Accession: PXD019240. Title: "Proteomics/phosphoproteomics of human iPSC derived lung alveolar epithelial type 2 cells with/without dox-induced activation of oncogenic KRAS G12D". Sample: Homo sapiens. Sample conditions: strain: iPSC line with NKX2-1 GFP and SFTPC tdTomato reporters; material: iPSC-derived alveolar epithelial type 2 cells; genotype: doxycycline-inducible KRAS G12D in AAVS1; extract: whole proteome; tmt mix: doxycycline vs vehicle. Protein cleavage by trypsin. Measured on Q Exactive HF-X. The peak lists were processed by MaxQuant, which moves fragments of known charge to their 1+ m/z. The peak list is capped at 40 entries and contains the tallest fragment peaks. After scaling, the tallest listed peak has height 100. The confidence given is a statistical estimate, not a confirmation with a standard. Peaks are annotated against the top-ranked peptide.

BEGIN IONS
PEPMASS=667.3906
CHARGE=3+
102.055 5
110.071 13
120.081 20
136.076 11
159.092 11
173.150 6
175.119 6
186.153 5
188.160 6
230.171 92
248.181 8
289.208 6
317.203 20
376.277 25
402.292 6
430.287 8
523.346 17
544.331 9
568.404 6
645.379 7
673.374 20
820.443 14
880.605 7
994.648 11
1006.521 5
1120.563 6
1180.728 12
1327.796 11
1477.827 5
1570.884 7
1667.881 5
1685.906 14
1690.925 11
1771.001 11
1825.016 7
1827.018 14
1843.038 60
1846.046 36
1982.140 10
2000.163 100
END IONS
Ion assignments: y1 +K[TMT6plex] at 376.277 | y2 +F at 523.346 | y3 +K[TMT6plex] at 880.605 | y4 +N at 994.648 | y5 +W at 1180.728 | y6 +F at 1327.796 | y8 +NE at 1570.884 | b1 +[TMT6plex]-S at 317.203 | b2 +I at 430.287 | b3 +N at 544.331 | b4 +E at 673.374 | b5 +F at 820.443 | b6 +W at 1006.521 | b7 +N at 1120.563 | b8 +K[TMT6plex] at 1477.827 | a1 at 289.208 | a2 at 402.292 | a4 at 645.379 | parent at 2000.163 | Imm-E at 102.055 | Imm-F at 120.081 | Imm-W at 159.092 | tag ion at 230.171
Peptide: [TMT6plex]-SINEFWNK[TMT6plex]FK[TMT6plex], 0.99
Calculated monoisotopic mass: 1999.1500 Da
Precursor error: +0.0 ppm
Intensity explained: 65%
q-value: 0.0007
Protein match: Kinetochore protein Spc25 (SPC25, Q9HBM1)
Position in protein: 12-21
Protein's organism: Homo sapiens
Stretches of unproven order: none